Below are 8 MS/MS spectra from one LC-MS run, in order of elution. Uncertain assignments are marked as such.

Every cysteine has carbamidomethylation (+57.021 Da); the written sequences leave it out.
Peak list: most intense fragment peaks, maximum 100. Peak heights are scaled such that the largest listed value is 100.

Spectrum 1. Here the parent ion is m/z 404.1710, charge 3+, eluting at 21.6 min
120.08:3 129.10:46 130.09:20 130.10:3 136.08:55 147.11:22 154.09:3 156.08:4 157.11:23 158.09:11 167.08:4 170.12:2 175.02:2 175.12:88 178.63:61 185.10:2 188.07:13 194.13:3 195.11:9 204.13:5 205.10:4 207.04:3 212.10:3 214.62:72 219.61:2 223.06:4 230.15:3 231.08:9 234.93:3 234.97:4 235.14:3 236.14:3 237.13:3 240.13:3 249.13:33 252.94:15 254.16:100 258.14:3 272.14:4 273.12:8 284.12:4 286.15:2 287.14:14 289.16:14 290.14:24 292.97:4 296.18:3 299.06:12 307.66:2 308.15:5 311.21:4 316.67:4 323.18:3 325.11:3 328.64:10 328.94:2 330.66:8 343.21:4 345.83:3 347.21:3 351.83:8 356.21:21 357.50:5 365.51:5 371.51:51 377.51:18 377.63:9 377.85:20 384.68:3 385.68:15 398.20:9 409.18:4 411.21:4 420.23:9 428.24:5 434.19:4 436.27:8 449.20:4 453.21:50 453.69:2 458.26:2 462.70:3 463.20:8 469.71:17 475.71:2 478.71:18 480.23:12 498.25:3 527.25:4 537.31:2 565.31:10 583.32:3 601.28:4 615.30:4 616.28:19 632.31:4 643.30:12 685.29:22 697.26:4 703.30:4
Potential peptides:
1) RRDS[Phospho]YYDR [99%]
Calculated monoisotopic mass: 1209.4928 Da; Intensity explained: 43%; From protein: Transformer-2 protein homolog alpha (Tra2a, Q6PFR5); Location: 234-241; Protein's organism: Mus musculus
Peak identities: 175.12 = y1 | 214.62 = b3++ | 136.08 = imm Y | 371.51 = precursor-H3PO4+++ | 453.21 = y3 | 249.13 = b4-H3PO4++ | 290.14 = y2 | 157.11 = b2++ | 685.29 = y5-H3PO4 | 616.28 = y4 | 478.71 = y7-H3PO4++ | 469.71 = b7-H3PO4++ | 158.09 = y1-NH3 | 273.12 = y2-NH3 | 330.66 = b5-H3PO4++ | 428.24 = b3 | 272.14 = y2-H2O | 411.21 = b3-NH3 | 296.18 = b2-NH3

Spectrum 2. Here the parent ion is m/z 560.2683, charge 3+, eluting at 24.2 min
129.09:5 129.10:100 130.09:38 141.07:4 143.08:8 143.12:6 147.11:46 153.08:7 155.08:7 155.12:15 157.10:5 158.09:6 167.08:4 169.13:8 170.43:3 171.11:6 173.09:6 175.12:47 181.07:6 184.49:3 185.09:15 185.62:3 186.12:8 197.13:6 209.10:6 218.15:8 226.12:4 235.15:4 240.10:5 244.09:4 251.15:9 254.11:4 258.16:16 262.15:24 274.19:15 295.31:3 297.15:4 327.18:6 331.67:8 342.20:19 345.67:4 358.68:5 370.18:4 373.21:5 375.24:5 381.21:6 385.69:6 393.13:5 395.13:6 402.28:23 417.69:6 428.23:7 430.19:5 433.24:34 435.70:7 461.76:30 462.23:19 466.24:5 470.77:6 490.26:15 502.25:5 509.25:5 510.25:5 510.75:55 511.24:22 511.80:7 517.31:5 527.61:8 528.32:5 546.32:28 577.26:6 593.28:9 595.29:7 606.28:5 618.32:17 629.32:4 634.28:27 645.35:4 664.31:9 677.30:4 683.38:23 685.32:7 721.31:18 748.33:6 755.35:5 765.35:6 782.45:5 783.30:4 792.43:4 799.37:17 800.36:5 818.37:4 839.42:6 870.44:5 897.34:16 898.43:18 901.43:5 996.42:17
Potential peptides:
1) RTS[Phospho]TQENVHLSQAK [75%]
2) RTST[Phospho]QENVHLSQAK [20%]
Too few site-determining ions to place the modification firmly.
From protein: Membrane-bound glycerophospholipid O-acyltransferase 2 (Mboat2, Q8R3I2); Location: 470-483; Protein's organism: Mus musculus
Peak identities, assuming the first: 129.10 = y1-H2O | 147.11 = y1 | 130.09 = y1-NH3 | 433.24 = y4 | 546.32 = y5 | 683.38 = y6 | 342.20 = y6++ | 898.43 = b8-H3PO4 | 799.37 = b7-H3PO4 | 996.42 = b8 | 258.16 = b2 | 897.34 = b7 | 218.15 = y2 | 527.61 = precursor-H3PO4+++ | 428.23 = b4-H3PO4 | 685.32 = b6-H3PO4 | 327.18 = b3-H3PO4 | 528.32 = y5-H2O | 782.45 = y7 | 783.30 = b6

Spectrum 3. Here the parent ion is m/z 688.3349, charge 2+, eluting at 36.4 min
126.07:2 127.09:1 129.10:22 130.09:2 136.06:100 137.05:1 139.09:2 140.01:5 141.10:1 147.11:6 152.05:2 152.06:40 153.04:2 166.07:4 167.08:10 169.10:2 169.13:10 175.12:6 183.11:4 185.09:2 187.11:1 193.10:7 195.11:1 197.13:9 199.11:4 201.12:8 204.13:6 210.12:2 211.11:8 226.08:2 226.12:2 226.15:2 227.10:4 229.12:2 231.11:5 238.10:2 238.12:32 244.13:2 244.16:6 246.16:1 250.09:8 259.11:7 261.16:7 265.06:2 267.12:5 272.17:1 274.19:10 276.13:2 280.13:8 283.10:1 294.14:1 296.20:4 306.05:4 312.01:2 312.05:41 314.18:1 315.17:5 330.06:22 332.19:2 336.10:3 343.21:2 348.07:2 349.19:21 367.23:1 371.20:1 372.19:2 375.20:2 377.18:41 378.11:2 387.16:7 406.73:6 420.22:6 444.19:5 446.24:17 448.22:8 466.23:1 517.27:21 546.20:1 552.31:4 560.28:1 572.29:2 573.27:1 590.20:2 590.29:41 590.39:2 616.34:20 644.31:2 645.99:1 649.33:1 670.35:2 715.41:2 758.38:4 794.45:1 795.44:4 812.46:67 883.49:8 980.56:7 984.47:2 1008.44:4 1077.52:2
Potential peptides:
1) EVS[Phospho]PAPVVAGQNK [99%]
Calculated monoisotopic mass: 1374.6544 Da; Intensity explained: 29%; From protein: Signal-induced proliferation-associated 1-like protein 3 (Sipa1l3, G3X9J0); Location: 1356-1368; Protein's organism: Mus musculus
Peak identities: 812.46 = y8 | 129.10 = y1-H2O | 517.27 = y5 | 616.34 = y6 | 446.24 = y4 | 201.12 = a2 | 883.49 = y9 | 211.11 = b2-H2O | 980.56 = y10 | 261.16 = y2 | 147.11 = y1 | 406.73 = y8++ | 795.44 = y8-NH3 | 296.20 = PVV internal | 552.31 = PVVAGQ internal | 336.10 = S[Phospho]PA internal | 130.09 = y1-NH3 | 715.41 = y7 | 378.11 = b3-H2O | 244.13 = y2-NH3 | 229.12 = b2 | 372.19 = y3-NH3 | 466.23 = b5-H3PO4 | 367.23 = APVV internal | 371.20 = y3-H2O | 546.20 = b5-H2O

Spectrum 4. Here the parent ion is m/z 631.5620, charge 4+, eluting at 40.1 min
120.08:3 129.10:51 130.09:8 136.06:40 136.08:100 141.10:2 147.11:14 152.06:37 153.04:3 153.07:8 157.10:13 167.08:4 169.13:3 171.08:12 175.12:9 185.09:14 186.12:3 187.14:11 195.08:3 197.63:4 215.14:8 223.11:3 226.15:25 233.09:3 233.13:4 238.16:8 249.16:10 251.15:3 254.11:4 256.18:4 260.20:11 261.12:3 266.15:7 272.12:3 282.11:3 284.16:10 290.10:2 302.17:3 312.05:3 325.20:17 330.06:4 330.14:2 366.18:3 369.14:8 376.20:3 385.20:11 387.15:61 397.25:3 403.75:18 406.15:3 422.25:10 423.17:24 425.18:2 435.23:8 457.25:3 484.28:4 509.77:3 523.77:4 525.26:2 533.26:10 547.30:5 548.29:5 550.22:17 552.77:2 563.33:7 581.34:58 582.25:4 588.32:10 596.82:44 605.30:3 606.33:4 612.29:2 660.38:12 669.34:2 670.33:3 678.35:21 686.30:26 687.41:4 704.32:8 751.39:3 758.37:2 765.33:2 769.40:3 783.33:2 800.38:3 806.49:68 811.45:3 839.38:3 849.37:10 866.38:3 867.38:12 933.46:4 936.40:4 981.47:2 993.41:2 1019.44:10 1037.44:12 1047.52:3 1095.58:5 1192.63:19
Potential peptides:
1) VRS[Phospho]PPSYSTLYPSSDPKPSHLK [99%]
Calculated monoisotopic mass: 2522.2207 Da; Intensity explained: 73%; From protein: Synaptopodin (Synpo, Q8CC35); Location: 565-586; Protein's organism: Mus musculus
Peak identities: 136.08 = imm Y | 806.49 = y7 | 387.15 = PSSD internal | 581.34 = y5 | 129.10 = y1-H2O | 596.82 = y11++ | 686.30 = b6-H2O | 226.15 = PK internal | 423.17 = b3 | 678.35 = y12++ | 1192.63 = y11 | 403.75 = y7++ | 325.20 = b3-H3PO4 | 185.09 = PS internal | 147.11 = y1 | 157.10 = PS-CO internal | 660.38 = PKPSHL internal | 1037.44 = b9-H2O | 867.38 = b7 | 385.20 = b7-H3PO4++ | 260.20 = y2 | 187.14 = TL-CO internal | 284.16 = STL-H2O internal | 849.37 = b7-H2O | 422.25 = b4-H3PO4 | 130.09 = y1-NH3 | 435.23 = PSHL internal | 704.32 = b6 | 215.14 = TL internal | 563.33 = y5-H2O | 548.29 = y10++ | 547.30 = PKPSH internal | 1095.58 = y10 | 256.18 = b2 | 254.11 = PSS-H2O internal | 936.40 = b8-H2O | 606.33 = b6-H3PO4 | 233.13 = YP-CO internal | 167.08 = PS-H2O internal | 272.12 = PSS internal | 769.40 = b7-H3PO4 | 251.15 = HL internal | 839.38 = a7 | 261.12 = YP internal | 406.15 = b3-NH3 | 120.08 = b2-NH3++ | 397.25 = y3 | 302.17 = STL internal | 669.34 = y12-H2O++ | 612.29 = PSSDPK internal | 425.18 = b7-H2O++

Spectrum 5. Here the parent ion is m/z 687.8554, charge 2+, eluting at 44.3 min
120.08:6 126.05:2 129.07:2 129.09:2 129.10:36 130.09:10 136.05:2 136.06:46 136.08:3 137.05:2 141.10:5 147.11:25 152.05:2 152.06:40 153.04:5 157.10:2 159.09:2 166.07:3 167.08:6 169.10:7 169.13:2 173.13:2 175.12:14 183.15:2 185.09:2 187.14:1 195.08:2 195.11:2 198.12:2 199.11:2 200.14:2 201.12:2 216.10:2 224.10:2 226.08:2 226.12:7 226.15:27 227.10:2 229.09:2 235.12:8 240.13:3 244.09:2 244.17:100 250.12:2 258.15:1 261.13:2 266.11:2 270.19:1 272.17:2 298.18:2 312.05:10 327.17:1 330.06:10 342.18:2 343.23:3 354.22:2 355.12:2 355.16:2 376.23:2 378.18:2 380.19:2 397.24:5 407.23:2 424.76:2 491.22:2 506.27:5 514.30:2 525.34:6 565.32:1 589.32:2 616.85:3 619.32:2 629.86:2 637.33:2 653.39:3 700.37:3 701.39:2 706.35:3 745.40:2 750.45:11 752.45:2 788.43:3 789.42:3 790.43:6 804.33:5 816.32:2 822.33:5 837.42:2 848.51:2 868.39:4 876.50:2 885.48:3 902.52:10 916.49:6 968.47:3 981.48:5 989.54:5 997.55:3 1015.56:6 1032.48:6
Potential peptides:
1) [Acetyl]-ATSPQKS[Phospho]PLVPK [65%]
2) [Acetyl]-ATS[Phospho]PQKSPLVPK [15%]
3) [Acetyl]-AT[Phospho]SPQKSPLVPK [5%]
Too few site-determining ions to place the modification firmly.
From protein: Alpha-parvin (Parva, Q9EPC1); Location: 2-13; Protein's organism: Mus musculus
Peak identities, assuming the first: 244.17 = y2 | 129.10 = y1-H2O | 226.15 = y2-H2O | 147.11 = y1 | 130.09 = y1-NH3 | 1032.48 = b9 | 804.33 = b7-H2O | 822.33 = b7 | 343.23 = y3 | 637.33 = b6-H2O | 354.22 = PQK internal

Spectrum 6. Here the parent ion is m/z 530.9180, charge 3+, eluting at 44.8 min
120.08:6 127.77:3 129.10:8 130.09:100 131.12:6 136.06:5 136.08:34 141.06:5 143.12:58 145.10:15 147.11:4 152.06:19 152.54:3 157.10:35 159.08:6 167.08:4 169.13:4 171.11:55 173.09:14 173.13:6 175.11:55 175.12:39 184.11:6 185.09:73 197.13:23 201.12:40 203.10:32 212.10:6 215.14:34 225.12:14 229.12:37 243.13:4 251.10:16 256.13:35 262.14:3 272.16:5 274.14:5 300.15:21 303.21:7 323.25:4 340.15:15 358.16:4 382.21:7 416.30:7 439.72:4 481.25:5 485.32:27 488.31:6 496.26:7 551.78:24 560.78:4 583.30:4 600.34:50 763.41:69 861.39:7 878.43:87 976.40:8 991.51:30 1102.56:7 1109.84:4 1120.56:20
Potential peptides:
1) TTAVEIDYDS[Phospho]LKR [99%]
Calculated monoisotopic mass: 1589.7338 Da; Intensity explained: 75%; From protein: FYN-binding protein 1 (Fyb1, O35601); Location: 552-564; Protein's organism: Mus musculus
Peak identities: 878.43 = y7-H3PO4 | 185.09 = b2-H2O | 763.41 = y6-H3PO4 | 143.12 = AV-CO internal | 171.11 = AV internal | 175.11 = a2 | 600.34 = y5-H3PO4 | 201.12 = VE-CO internal | 175.12 = y1 | 229.12 = VE internal | 256.13 = b3-H2O | 215.14 = EI-CO internal | 136.08 = imm Y | 203.10 = b2 | 991.51 = y8-H3PO4 | 485.32 = y4-H3PO4 | 300.15 = AVE internal | 1120.56 = y9-H3PO4 | 145.10 = TA-CO internal | 340.15 = EID-H2O internal | 225.12 = EI-H2O internal | 173.09 = TA internal | 976.40 = y7 | 861.39 = y6 | 496.26 = y8-H3PO4++ | 382.21 = y6-H3PO4++ | 303.21 = y2 | 416.30 = y3 | 272.16 = TAV internal | 274.14 = b3 | 560.78 = y9-H3PO4++ | 583.30 = y4 | 243.13 = EI internal | 439.72 = y7-H3PO4++ | 358.16 = EID internal

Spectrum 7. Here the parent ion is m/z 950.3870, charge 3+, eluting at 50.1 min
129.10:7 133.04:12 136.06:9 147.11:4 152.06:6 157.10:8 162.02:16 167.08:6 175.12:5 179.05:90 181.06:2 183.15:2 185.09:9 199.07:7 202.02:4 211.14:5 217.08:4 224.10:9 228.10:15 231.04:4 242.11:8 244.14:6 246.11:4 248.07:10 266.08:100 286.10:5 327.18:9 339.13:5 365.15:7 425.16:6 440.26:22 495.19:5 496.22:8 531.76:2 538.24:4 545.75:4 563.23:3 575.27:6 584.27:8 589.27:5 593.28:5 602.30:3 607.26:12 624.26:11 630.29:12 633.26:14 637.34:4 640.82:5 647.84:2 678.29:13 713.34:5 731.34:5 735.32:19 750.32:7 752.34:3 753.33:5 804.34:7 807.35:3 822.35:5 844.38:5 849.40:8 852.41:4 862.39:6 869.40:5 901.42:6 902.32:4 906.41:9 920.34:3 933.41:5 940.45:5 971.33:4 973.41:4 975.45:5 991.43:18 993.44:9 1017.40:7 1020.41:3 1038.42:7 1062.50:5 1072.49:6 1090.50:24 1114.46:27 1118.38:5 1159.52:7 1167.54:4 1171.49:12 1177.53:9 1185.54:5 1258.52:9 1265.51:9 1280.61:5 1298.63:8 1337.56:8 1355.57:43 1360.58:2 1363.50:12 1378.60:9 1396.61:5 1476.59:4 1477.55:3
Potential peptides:
1) SRT[Phospho]LS[Phospho]QSSESGTLPSGPPGHTMEVSC [60%]
2) S[Phospho]RTLS[Phospho]QSSESGTLPSGPPGHTMEVSC [30%]
Too few site-determining ions to place the modification firmly.
From protein: Protein NDRG2 (Ndrg2, Q9QYG0); Location: 346-371; Protein's organism: Mus musculus
Peak identities, assuming the first: 266.08 = y2 | 179.05 = y1 | 1355.57 = y13 | 1114.46 = y10 | 440.26 = b4-H3PO4 | 735.32 = b6-H3PO4 | 228.10 = SGT-H2O internal | 678.29 = y13++ | 1363.50 = b12-H2O | 133.04 = imm C(cam) | 607.26 = b5-H3PO4 | 1171.49 = y11 | 248.07 = y2-H2O | 185.09 = PS internal | 224.10 = PSG-H2O internal | 1258.52 = y12 | 327.18 = b3-H3PO4 | 1337.56 = y13-H2O | 242.11 = PSG internal | 157.10 = PS-CO internal | 1017.40 = y9 | 365.15 = y3 | 1038.42 = b9-H3PO4 | 199.07 = SE-H2O internal | 244.14 = b2 | 167.08 = PS-H2O internal | 425.16 = b3 | 211.14 = LP internal | 1396.61 = b13-H3PO4 | 1118.38 = b9-H2O | 495.19 = b8-H2O++ | 822.35 = b7-H3PO4 | 1476.59 = b13-H2O | 902.32 = b7-H2O | 217.08 = SE internal | 246.11 = SGT internal | 538.24 = b4 | 1477.55 = b13-NH3 | 563.23 = b10-H3PO4++ | 183.15 = LP-CO internal

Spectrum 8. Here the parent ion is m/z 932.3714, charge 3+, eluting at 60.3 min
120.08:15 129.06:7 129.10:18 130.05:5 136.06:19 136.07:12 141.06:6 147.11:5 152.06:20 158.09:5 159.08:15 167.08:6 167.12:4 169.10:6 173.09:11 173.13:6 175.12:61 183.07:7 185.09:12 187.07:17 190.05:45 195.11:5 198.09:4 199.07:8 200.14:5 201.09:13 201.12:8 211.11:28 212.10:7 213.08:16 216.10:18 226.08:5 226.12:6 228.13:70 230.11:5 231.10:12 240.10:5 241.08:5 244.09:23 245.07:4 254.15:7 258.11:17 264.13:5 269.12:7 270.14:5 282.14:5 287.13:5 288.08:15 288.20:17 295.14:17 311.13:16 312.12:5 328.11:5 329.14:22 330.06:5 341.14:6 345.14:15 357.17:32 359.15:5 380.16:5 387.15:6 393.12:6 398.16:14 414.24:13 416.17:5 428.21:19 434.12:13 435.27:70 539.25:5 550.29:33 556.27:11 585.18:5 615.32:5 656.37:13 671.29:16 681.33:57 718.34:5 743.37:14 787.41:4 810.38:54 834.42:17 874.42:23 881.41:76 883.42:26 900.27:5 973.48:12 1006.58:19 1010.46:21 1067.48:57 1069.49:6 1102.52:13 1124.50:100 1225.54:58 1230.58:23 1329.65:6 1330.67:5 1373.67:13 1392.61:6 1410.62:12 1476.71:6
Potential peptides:
1) VQEAQDSDS[Phospho]DTEGGATGGEAEMDFLR [50%]
2) VQEAQDS[Phospho]DSDTEGGATGGEAEMDFLR [30%]
3) VQEAQDSDSDT[Phospho]EGGATGGEAEMDFLR [15%]
Too few site-determining ions to place the modification firmly.
From protein: NAD-dependent protein deacetylase sirtuin-2 (Sirt2, Q8VDQ8); Location: 17-42; Protein's organism: Mus musculus
Peak identities, assuming the first: 1124.50 = y10 | 881.41 = y7 | 228.13 = b2 | 435.27 = y3 | 175.12 = y1 | 1225.54 = y11 | 681.33 = y5 | 1067.48 = y9 | 810.38 = y6 | 550.29 = y4 | 357.17 = b3 | 211.11 = b2-NH3 | 244.09 = QD internal | 329.14 = QEA internal | 1010.46 = y8 | 428.21 = b4 | 216.10 = TGG internal | 187.07 = EG internal | 258.11 = QE internal | 288.20 = y2 | 671.29 = b6 | 213.08 = TE-H2O internal | 311.13 = QEA-H2O internal | 159.08 = TG internal | 345.14 = TEGG internal | 120.08 = imm F | 201.09 = EA internal | 1410.62 = y14 | 231.10 = TE internal | 556.27 = b5 | 173.09 = AT internal | 212.10 = GAT-H2O internal | 183.07 = EA-H2O internal | 129.06 = GA internal | 387.15 = GEAE internal | 1392.61 = y14-H2O | 141.06 = TG-H2O internal | 287.13 = GGAT internal | 230.11 = GAT internal | 158.09 = y1-NH3 | 240.10 = QE-H2O internal | 200.14 = a2 | 198.09 = TGG-H2O internal

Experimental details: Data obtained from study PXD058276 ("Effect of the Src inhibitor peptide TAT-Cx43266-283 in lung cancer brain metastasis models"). The material is from Mus musculus. Lysis in 8 M urea/HEPES with phosphatase inhibitors, reduction with DTT, alkylation with iodoacetamide, immobilized trypsin digestion, AssayMAP Bravo desalting and TiO2 phosphopeptide enrichment; LC-MS/MS on a Q Exactive. The sample: extract: phosphopeptides (titanium dioxide enrichment). The protease used was trypsin. MS instrument: Q Exactive.